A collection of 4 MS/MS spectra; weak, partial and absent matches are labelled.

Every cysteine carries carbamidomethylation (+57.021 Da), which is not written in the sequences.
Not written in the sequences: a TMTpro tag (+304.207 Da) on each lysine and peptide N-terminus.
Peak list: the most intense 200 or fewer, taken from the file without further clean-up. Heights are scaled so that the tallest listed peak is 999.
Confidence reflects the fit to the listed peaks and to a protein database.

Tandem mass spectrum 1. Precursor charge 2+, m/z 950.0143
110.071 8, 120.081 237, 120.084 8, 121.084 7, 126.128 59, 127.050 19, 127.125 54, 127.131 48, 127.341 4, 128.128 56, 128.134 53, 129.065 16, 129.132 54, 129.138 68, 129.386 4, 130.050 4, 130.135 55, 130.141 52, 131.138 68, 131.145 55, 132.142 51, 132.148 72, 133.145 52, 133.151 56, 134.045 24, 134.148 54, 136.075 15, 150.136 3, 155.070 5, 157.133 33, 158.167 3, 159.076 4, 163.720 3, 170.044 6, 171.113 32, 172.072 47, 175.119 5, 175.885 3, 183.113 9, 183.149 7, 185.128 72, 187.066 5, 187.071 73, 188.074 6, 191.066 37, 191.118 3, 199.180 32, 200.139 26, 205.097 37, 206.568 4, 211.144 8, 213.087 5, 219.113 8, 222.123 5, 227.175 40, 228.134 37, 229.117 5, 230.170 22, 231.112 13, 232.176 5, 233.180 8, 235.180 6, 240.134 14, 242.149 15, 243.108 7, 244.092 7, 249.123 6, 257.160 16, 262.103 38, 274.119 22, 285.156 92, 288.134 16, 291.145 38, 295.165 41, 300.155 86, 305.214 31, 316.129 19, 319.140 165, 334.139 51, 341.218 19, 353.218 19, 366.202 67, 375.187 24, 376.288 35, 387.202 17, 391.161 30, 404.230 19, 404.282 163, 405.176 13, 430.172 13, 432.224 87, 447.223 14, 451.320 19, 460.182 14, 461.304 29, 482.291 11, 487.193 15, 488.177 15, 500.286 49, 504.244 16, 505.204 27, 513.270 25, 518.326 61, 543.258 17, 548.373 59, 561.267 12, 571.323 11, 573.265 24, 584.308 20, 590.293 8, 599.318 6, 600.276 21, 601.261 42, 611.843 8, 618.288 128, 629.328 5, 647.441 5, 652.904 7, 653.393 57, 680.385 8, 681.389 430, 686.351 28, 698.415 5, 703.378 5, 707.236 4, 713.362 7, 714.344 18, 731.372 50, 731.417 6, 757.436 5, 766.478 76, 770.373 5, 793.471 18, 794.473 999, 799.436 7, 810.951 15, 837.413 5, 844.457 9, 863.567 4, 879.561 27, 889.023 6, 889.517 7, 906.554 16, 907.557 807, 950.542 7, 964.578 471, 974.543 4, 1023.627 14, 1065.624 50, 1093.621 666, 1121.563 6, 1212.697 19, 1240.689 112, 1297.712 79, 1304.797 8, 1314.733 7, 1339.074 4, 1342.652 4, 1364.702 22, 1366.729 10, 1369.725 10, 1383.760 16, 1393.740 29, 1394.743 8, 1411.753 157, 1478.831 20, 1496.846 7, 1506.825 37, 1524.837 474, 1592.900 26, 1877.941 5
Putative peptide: VGGYILGEFGNLIAGD
Estimated confidence: firm, 99%
Identified fragments:
120.081  imm(F)
121.084  imm(F) iso1
126.128  reporter ion
127.125  reporter ion
127.131  reporter ion
128.128  reporter ion
128.134  reporter ion
129.065  int AG
129.132  reporter ion
129.138  reporter ion
130.135  reporter ion
130.141  reporter ion
131.138  reporter ion
131.145  reporter ion
132.142  reporter ion
132.148  reporter ion
133.145  reporter ion
133.151  reporter ion
134.148  reporter ion
136.075  imm(Y)
157.133  int IA-CO
159.076  int GE-CO
171.113  int LG
172.072  int GN
185.128  int IA
187.071  int GE
188.074  int GE iso1
191.066  y2
199.180  int IL-CO
200.139  int NL-CO
205.097  int FG
227.175  int IL
228.134  int NL
242.149  int IAG
244.092  y3-H2O
262.103  y3
285.156  int GNL
300.155  int LGE
305.214  whole tag
316.129  int GEF-H2O
319.140  int FGN
334.139  int GEF
341.218  int NLI
375.187  y4
376.288  a1
391.161  int GEFG
404.282  b1
432.224  int FGNL
447.223  int LGEF
461.304  b2
518.326  b3
584.308  y6-H2O
653.393  a4
681.389  b4
766.478  a5
794.473  b5
879.561  a6
907.557  b6
964.578  b7
1065.624  a8
1093.621  b8
1212.697  a9
1240.689  b9
1297.712  b10
1383.760  a11
1393.740  b11-H2O
1394.743  b11-H2O iso1
1411.753  b11
1496.846  a12
1506.825  b12-H2O
1524.837  b12

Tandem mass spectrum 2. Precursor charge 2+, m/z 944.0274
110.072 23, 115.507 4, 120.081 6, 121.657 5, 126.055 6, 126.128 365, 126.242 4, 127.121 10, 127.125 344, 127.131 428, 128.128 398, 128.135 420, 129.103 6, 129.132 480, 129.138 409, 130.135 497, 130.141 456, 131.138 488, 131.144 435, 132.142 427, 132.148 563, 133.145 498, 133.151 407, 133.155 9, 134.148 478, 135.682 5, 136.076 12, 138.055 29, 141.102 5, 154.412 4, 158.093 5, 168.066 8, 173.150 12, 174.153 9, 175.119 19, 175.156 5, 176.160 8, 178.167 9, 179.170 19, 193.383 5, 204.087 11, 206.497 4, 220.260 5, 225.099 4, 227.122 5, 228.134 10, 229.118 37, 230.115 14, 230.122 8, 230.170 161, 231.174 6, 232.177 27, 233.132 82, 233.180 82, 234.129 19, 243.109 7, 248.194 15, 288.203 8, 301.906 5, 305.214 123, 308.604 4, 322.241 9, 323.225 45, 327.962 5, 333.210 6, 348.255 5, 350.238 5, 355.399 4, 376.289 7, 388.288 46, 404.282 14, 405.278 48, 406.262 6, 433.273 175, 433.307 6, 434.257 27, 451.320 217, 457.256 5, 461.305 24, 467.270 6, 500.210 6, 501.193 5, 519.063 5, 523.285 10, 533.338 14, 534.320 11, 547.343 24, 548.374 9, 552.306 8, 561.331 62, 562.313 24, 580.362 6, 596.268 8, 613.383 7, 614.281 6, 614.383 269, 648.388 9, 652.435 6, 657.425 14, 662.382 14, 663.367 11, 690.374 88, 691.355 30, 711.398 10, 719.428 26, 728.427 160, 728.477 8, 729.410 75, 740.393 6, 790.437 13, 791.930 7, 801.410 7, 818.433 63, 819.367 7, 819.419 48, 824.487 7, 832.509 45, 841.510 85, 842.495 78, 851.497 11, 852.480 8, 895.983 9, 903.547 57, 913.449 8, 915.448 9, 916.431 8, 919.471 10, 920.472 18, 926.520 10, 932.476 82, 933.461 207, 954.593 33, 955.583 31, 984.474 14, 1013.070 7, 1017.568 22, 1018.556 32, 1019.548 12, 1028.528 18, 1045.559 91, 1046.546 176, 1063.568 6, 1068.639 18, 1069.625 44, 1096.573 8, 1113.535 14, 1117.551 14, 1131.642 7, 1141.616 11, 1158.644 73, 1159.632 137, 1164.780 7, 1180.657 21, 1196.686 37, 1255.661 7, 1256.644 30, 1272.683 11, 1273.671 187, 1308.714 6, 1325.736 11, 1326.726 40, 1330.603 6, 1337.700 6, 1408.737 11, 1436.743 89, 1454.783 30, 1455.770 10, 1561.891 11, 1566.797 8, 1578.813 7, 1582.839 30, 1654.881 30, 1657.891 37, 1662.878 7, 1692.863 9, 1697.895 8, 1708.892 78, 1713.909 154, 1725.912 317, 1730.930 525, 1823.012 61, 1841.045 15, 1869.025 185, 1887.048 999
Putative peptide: QQEQNIIN[Deamidated]YK
Estimated confidence: tentative, 60%
Alternatives: QQEQN[Deamidated]IINYK (speculative, 30%)
The site of the modification is ambiguous.
Identified fragments for the first candidate:
126.128  reporter ion
127.121  reporter ion
127.125  reporter ion
127.131  reporter ion
128.128  reporter ion
128.135  reporter ion
129.132  reporter ion
129.138  reporter ion
130.135  reporter ion
130.141  reporter ion
131.138  reporter ion
131.144  reporter ion
132.142  reporter ion
132.148  reporter ion
133.145  reporter ion
133.151  reporter ion
133.155  reporter ion
134.148  reporter ion
136.076  imm(Y)
305.214  whole tag
405.278  a1
433.273  b1
433.307  y1-H2O
451.320  y1
500.210  int QEQN
533.338  a2
561.331  b2
614.383  y2
662.382  a3
690.374  b3
711.398  y3-H2O
729.410  y3
790.437  a4
801.410  b4-NH3
818.433  b4
824.487  y4-H2O
842.495  y4
915.448  b5-NH3
932.476  b5
955.583  y5
1017.568  a6
1028.528  b6-NH3
1045.559  b6
1069.625  y6
1141.616  b7-NH3
1158.644  b7
1180.657  y7-NH3
1255.661  b8-H2O
1256.644  b8-NH3
1273.671  b8
1308.714  y8-H2O
1326.726  y8
1408.737  a9
1436.743  b9
1454.783  y9
1887.048  parent

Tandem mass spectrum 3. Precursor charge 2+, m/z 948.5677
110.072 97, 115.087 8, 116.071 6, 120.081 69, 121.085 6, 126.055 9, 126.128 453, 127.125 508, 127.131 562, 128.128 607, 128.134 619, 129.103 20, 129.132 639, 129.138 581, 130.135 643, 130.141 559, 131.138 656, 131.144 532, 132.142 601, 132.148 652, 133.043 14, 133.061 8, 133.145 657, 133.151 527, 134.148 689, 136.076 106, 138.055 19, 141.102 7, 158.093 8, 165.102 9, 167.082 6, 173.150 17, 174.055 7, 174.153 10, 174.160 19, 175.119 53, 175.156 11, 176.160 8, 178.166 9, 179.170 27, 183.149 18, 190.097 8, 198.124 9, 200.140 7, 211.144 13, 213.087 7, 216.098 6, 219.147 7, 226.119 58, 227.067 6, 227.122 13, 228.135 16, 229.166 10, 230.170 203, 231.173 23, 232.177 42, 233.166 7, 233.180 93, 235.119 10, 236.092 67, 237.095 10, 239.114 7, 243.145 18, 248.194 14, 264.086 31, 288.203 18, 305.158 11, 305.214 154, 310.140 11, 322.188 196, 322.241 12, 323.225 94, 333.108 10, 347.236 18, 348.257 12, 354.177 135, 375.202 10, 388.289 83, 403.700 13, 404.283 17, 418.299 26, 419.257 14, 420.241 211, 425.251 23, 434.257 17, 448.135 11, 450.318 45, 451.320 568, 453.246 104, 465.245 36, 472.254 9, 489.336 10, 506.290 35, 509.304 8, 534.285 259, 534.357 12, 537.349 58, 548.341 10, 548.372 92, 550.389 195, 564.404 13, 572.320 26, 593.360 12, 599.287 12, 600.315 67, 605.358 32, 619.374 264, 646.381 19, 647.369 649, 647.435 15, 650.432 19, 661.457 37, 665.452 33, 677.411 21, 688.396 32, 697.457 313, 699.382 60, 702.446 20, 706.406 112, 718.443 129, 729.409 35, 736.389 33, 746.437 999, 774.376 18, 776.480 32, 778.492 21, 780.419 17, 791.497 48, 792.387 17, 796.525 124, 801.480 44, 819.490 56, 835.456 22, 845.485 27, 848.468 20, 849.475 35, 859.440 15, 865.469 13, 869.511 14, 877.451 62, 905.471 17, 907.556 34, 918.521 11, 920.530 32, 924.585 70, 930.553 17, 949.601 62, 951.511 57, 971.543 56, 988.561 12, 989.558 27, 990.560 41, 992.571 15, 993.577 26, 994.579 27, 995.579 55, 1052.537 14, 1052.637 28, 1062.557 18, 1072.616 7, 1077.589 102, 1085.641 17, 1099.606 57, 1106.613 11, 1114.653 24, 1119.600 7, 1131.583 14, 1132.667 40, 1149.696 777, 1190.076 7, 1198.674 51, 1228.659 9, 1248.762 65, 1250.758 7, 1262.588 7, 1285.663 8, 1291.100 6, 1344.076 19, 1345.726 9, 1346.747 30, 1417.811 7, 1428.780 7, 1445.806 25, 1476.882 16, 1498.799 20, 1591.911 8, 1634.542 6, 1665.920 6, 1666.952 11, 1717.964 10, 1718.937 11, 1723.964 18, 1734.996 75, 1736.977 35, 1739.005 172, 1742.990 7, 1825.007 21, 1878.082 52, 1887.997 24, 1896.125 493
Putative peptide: DNIVPQQVFVK at M+1
Estimated confidence: firm, 99%
Identified fragments:
120.081  imm(F)
121.085  imm(F) iso1
126.128  reporter ion
127.125  reporter ion
127.131  reporter ion
128.128  reporter ion
128.134  reporter ion
129.132  reporter ion
129.138  reporter ion
130.135  reporter ion
130.141  reporter ion
131.138  reporter ion
131.144  reporter ion
132.142  reporter ion
132.148  reporter ion
133.145  reporter ion
133.151  reporter ion
134.148  reporter ion
198.124  int PQ-CO
200.140  int NI-CO
226.119  int PQ
227.122  int PQ iso1
228.135  int NI
305.214  whole tag
354.177  int PQQ
375.202  int QVF
420.241  b1
451.320  y1
453.246  int VPQQ
506.290  a2
534.285  b2
550.389  y2
600.315  int PQQVF
619.374  a3
647.369  b3
697.457  y3
699.382  int PQQVFV
718.443  a4
729.409  b4-NH3
746.437  b4
796.525  y4
907.556  y5-NH3
924.585  y5
971.543  b6
1052.637  y6
1099.606  b7
1132.667  y7-NH3
1149.696  y7
1198.674  b8
1248.762  y8

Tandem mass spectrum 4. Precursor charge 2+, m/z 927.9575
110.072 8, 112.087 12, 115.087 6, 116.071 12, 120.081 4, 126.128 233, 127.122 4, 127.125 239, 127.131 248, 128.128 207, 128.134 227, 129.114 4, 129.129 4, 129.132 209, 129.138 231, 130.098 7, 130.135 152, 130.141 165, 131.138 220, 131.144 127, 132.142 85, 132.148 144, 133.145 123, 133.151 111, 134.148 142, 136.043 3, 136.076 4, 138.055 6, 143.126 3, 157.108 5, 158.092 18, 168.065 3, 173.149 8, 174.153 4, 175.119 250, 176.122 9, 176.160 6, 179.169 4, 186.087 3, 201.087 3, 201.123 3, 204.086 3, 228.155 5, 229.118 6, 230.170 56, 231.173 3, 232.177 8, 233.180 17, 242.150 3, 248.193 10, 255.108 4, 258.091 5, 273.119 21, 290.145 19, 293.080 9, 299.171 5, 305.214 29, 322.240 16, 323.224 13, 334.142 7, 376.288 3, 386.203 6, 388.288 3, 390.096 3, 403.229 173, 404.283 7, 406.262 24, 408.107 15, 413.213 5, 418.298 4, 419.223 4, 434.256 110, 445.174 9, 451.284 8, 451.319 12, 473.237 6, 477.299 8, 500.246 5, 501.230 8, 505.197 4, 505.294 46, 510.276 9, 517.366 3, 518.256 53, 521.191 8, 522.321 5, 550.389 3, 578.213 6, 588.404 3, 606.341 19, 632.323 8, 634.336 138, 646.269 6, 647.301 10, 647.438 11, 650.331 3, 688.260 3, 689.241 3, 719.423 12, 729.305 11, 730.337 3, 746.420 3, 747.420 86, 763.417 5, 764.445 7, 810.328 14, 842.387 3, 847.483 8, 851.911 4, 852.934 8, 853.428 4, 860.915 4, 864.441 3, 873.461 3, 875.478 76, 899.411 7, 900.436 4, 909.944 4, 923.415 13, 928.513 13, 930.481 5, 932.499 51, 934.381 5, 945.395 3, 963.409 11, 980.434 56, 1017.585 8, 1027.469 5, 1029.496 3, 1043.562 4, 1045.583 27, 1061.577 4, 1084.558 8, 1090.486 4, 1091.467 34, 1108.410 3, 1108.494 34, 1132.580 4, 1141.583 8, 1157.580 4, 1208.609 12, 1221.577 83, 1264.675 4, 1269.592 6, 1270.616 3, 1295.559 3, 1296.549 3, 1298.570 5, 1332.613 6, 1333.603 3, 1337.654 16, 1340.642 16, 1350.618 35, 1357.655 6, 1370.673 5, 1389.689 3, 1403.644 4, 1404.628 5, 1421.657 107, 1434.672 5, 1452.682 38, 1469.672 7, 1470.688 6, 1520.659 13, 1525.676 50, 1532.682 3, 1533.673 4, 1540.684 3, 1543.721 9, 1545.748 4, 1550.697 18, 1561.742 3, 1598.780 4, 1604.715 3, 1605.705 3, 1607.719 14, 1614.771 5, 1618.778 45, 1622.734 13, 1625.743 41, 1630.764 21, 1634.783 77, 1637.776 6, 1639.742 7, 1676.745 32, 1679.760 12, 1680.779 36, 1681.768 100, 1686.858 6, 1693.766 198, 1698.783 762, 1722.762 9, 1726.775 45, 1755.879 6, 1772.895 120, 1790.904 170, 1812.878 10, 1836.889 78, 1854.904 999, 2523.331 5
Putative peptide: EAEIQGLM[Dioxidation]EDLDR
Estimated confidence: good, 90%
Identified fragments:
112.087  imm(R-NH3)
126.128  reporter ion
127.122  reporter ion
127.125  reporter ion
127.131  reporter ion
128.128  reporter ion
128.134  reporter ion
129.114  imm(R)
129.129  reporter ion
129.132  reporter ion
129.138  reporter ion
130.135  reporter ion
130.141  reporter ion
131.138  reporter ion
131.144  reporter ion
132.142  reporter ion
132.148  reporter ion
133.145  reporter ion
133.151  reporter ion
134.148  reporter ion
157.108  y1-H2O
158.092  y1-NH3
175.119  y1
176.122  y1 iso1
273.119  y2-NH3
290.145  y2
299.171  int IQG
305.214  whole tag
334.142  int GLM[Dioxidation]
386.203  y3-NH3
390.096  int M[Dioxidation]ED-H2O
403.229  y3
406.262  a1
408.107  int M[Dioxidation]ED
434.256  b1
477.299  a2
500.246  y4-H2O
501.230  y4-NH3
505.294  b2
518.256  y4
521.191  int LM[Dioxidation]ED
606.341  a3
634.336  b3
647.301  y5
719.423  a4
747.420  b4
810.328  y6
847.483  a5
875.478  b5
923.415  y7
932.499  b6
963.409  y8-NH3
980.434  y8
1017.585  a7
1045.583  b7
1090.486  y9-H2O
1091.467  y9-NH3
1108.494  y9
1208.609  b8
1221.577  y10
1332.613  y11-H2O
1337.654  b9
1350.618  y11
1403.644  y12-H2O
1404.628  y12-NH3
1421.657  y12
1434.672  b10-H2O
1452.682  b10
1680.779  b12
1854.904  parent

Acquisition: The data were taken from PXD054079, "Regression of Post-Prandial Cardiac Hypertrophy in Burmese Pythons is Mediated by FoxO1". The sample is from Python bivittatus. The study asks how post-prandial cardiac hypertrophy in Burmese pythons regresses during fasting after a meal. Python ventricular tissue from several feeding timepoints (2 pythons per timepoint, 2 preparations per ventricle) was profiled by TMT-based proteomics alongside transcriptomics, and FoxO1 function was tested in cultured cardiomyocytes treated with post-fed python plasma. The enzyme used for digestion was trypsin. Data acquired on Q Exactive HF-X. Fragments with a clear isotope pattern were recalculated as singly charged ions.